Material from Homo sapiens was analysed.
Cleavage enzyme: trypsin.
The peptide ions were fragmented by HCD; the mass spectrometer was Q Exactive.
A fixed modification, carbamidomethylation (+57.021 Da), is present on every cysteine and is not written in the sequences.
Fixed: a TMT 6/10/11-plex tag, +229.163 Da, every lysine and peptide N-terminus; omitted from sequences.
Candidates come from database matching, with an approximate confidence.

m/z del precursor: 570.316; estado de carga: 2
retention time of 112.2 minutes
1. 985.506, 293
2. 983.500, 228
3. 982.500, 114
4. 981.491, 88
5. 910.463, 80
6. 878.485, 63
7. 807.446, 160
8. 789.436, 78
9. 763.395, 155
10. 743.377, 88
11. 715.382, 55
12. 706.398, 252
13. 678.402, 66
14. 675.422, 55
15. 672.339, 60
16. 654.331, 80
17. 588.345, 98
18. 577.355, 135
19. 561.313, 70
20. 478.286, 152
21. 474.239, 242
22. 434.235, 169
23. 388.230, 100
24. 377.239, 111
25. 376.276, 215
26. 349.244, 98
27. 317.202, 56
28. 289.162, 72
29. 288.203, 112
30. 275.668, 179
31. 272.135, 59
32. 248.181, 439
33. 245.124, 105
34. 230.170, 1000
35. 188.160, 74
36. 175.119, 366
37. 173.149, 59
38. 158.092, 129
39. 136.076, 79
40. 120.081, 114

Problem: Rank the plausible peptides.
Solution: FTVETASR
Estimated probability: 99%

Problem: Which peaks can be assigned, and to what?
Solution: 120.081 = immonium F, 158.092 = y1-NH3, 175.119 = y1, 230.170 = intact tag, 245.124 = y2-NH3, 349.244 = a1, 377.239 = b1, 434.235 = y4, 478.286 = b2, 561.313 = precursor-H2O²⁺, 577.355 = b3, 678.402 = a4, 706.398 = b4, 763.395 = y7, 789.436 = b5-H2O, 807.446 = b5, 878.485 = b6

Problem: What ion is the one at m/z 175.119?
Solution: m/z 175.119 is due to y1, that is, the last residue (R), charge 1+.

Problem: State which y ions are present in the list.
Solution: y1, y4 and y7.